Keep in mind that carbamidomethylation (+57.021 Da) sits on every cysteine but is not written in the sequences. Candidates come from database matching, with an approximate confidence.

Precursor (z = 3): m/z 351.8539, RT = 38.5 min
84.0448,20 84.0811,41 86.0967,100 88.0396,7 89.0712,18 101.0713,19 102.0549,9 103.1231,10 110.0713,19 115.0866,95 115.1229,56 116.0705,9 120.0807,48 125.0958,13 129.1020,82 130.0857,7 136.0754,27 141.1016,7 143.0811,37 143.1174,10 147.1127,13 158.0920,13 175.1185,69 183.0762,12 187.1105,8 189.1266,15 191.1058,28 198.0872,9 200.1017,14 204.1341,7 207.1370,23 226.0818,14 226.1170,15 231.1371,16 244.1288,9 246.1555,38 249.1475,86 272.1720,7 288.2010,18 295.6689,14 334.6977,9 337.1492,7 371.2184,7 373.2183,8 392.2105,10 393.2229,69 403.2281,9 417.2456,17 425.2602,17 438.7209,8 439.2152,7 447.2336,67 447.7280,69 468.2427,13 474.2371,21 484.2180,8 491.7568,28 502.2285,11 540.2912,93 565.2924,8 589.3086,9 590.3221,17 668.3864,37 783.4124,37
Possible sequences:
  AAQDKFFAR (firm, 99%)
Modifications: none | Elemental formula: C48H72N14O13 | Calculated monoisotopic mass: 1052.5403 Da | Share of listed intensity explained: 50% | Bonds covered: 8 of 8 | Protein: DNA repair ATPase (RAM_12125, A0A9R0NUP5) | Observed mass: 1052.540 Da | Residues whose order the peaks leave open: none
Annotation: immonium Q-NH3 (84.0448), immonium K-NH3 (84.0811), immonium D (88.0396), immonium Q (101.0713), a(2) (115.0866), immonium F (120.0807), b(2) (143.0811), y(1)-NH3 (158.0920), y(1) (175.1185), int. AQ (200.1017), int. DK (244.1288), y(2) (246.1555), y(5)²⁺ (334.6977), y(6)²⁺ (392.2105), y(3) (393.2229), y(7)-H2O²⁺ (447.2336), y(7)-NH3²⁺ (447.7280), y(8)²⁺ (491.7568), y(4) (540.2912), y(5) (668.3864), y(6) (783.4124)

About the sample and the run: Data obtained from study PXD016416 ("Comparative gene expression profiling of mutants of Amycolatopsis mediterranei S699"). Species of origin: Amycolatopsis mediterranei S699. The proteins were cleaved with trypsin. Instrument for these spectra: Q Exactive.